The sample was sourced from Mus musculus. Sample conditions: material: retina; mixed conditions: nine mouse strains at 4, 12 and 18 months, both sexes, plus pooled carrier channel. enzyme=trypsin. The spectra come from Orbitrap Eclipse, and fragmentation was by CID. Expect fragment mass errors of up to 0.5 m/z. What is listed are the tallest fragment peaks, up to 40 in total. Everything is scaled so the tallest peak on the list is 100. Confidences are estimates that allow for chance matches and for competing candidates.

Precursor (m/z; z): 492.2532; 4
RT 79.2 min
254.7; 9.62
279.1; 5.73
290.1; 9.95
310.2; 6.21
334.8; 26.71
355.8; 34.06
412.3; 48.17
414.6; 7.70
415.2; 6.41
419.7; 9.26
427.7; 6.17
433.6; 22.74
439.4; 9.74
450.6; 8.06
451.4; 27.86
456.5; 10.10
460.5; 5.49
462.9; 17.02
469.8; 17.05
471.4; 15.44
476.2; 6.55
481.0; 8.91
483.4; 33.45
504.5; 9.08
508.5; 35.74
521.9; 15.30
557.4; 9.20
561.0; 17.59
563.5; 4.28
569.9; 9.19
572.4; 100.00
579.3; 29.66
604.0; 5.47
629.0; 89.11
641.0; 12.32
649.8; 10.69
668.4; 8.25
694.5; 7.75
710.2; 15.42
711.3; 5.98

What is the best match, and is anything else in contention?
[TMTpro]-NC[Carbamidomethyl]MLTTLC[Carbamidomethyl]C[Carbamidomethyl]GK[TMTpro]
Est. probability: 0.99

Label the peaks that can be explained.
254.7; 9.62 y2++
279.1; 5.73 ?
290.1; 9.95 ?
310.2; 6.21 ?
334.8; 26.71 y3++
355.8; 34.06 b3++
412.3; 48.17 b4++
414.6; 7.70 ?
415.2; 6.41 ?
419.7; 9.26 ?
427.7; 6.17 ?
433.6; 22.74 ?
439.4; 9.74 ?
450.6; 8.06 ?
451.4; 27.86 y1+
456.5; 10.10 ?
460.5; 5.49 ?
462.9; 17.02 b5++
469.8; 17.05 ?
471.4; 15.44 y5++
476.2; 6.55 ?
481.0; 8.91 ?
483.4; 33.45 ?
504.5; 9.08 b6-H2O++
508.5; 35.74 y2+
521.9; 15.30 y6++
557.4; 9.20 ?
561.0; 17.59 b7-H2O++
563.5; 4.28 y7-H2O++
569.9; 9.19 b7++
572.4; 100.00 y7++
579.3; 29.66 b2+
604.0; 5.47 ?
629.0; 89.11 y8++
641.0; 12.32 b8-H2O++
649.8; 10.69 b8++
668.4; 8.25 y3+
694.5; 7.75 y9++
710.2; 15.42 b3+
711.3; 5.98 b3+ 13C